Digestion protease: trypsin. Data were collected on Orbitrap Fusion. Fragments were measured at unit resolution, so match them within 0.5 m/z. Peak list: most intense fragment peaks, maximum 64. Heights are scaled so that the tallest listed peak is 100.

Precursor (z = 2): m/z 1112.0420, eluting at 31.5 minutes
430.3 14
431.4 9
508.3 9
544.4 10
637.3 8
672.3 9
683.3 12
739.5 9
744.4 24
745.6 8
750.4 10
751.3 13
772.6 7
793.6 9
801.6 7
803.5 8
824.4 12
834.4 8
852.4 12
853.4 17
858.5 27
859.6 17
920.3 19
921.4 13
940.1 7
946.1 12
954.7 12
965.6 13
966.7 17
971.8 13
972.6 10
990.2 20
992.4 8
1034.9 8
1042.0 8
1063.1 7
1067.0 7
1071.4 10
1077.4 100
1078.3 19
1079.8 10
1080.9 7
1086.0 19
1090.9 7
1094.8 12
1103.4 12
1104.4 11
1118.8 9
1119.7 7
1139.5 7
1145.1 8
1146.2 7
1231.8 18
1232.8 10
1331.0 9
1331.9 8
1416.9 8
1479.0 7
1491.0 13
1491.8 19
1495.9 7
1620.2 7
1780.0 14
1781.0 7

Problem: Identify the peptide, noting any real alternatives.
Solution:
* MIAQC(cam)EC(cam)VIFLNPYHSLK, secure

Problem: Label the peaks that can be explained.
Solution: 744.4 y6 | 745.6 y6+i | 801.6 y13-H2O^2 | 858.5 y7 | 859.6 y7+i | 954.7 y8-NH3 or y15^2 | 971.8 y8 | 990.2 y16^2 | 992.4 b8 | 1077.4 a9 | 1103.4 parent-H2O^2 | 1118.8 y9 | 1119.7 y9+i | 1231.8 y10 | 1232.8 y10+i | 1331.0 y11 | 1331.9 y11+i | 1491.0 y12 | 1780.0 y14 | 1781.0 y14+i

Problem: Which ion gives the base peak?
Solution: The ion a9 gives the peak at m/z 1077.4; it corresponds to the first 9 residues (MIAQCECVI), charge 1+, minus CO.

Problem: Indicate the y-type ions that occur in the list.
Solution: y6, y7, y8, y9, y10, y11, y12, y14 and y16.

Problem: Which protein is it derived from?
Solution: Toll/interleukin-1 receptor domain-containing protein (B2M23_09290, A0AAC9W2I4), residues 127 to 144.